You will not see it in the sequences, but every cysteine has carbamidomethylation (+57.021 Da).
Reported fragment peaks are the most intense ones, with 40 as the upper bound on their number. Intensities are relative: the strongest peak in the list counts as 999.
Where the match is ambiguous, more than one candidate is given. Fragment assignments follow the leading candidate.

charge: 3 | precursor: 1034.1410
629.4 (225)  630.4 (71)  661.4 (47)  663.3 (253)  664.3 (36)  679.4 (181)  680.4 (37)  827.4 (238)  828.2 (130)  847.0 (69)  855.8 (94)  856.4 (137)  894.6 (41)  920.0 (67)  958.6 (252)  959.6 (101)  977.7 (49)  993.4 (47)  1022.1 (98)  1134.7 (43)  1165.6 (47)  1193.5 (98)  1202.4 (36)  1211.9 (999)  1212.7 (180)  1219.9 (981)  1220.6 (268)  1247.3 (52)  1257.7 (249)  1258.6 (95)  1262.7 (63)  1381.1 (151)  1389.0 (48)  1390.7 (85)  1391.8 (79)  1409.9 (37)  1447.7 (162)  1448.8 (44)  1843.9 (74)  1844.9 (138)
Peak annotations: y10+ at 958.6, y13+ +P(+15.99)GE at 1257.7, y13++ at 629.4, y17++ at 827.4, y18++ +G at 855.8, y19++ +Q at 920.0, y20++ +F at 993.4, y21++ +G at 1022.1, y23++ +PQ at 1134.7, y25++ +PG at 1211.9, y26++ +A at 1247.3, y29++ +PP(+15.99)G at 1381.1, b8+ at 679.4, b14+ at 1262.7, b15+ +Q at 1390.7, b16+ +G at 1447.7, b20+ at 1843.9, y18-H2O++ at 847.0, b8-H2O+ at 661.4, b8+ 13C at 680.4, y10+ 13C at 959.6, y13+ 13C at 1258.6, b15+ 13C at 1391.8, b16+ 13C at 1448.8
Candidate: GLP(+15.99)GPP(+15.99)GAPGPQGFQGPP(+15.99)GEP(+15.99)GEP(+15.99)GASGPMGP(+15.99)R (doubtful); alternatively GLP(+15.99)GPPGAP(+15.99)GPQGFQGPP(+15.99)GEP(+15.99)GEP(+15.99)GASGPMGP(+15.99)R (doubtful)

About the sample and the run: The sample was obtained from Sus scrofa domesticus. Sample conditions: material: decellularized breast fatty tissue extracellular matrix. The proteins had been digested by trypsin. Instrument used: LTQ Orbitrap Elite. Fragment tolerance: 0.5 m/z.